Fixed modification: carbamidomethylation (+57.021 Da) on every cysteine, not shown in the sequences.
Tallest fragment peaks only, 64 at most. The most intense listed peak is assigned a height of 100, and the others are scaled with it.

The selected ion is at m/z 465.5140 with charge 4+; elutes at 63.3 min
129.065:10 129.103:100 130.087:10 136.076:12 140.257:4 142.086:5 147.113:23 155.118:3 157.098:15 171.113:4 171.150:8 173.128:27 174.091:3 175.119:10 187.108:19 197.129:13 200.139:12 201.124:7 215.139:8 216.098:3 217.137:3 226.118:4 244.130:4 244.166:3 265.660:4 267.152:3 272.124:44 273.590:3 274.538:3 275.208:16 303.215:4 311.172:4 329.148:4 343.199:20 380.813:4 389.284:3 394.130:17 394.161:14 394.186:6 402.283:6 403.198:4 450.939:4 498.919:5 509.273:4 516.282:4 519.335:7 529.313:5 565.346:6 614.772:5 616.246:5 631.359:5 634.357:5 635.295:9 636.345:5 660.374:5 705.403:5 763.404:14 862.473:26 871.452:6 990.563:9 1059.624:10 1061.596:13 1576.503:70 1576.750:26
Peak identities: 147.113: y1 +K; 275.208: y2 +K; 519.335: y4 +MI; 634.357: y5 +D; 763.404: y6 +E; 862.473: y7 +V; 990.563: y8 +K; 1061.596: y9 +A; 631.359: y11++ +SI; 157.098: b2 +VG; 272.124: b3 +D; 130.087: y1-NH3; 509.273: b6-H2O; 129.103: a2; 244.130: a3; 129.065: internal GA; 173.128: internal SI-CO; 200.139: internal AK; 201.124: internal SI; 216.098: internal GAS; 343.199: internal ASIA
Candidate: VGDVVGASIAKVEDMIKK (confidence 99%)
Modifications: none
Molecular formula: C81H143N21O26S
Calculated monoisotopic mass: 1858.0234 Da
Mass error: +1.9 ppm
Explained intensity: 52%
Cleavages seen: 11 of 17
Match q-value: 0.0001
Species: Schistosoma mansoni
Precursor neutral mass: 1858.027 Da

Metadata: Organism of origin: Schistosoma mansoni. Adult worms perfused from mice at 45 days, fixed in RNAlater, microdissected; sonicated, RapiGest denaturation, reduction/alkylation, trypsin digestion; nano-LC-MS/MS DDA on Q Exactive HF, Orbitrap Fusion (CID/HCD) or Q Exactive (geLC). Sample details: material: esophageal fragment; time: adult, 45 days after mouse infection. The enzyme used for digestion was trypsin.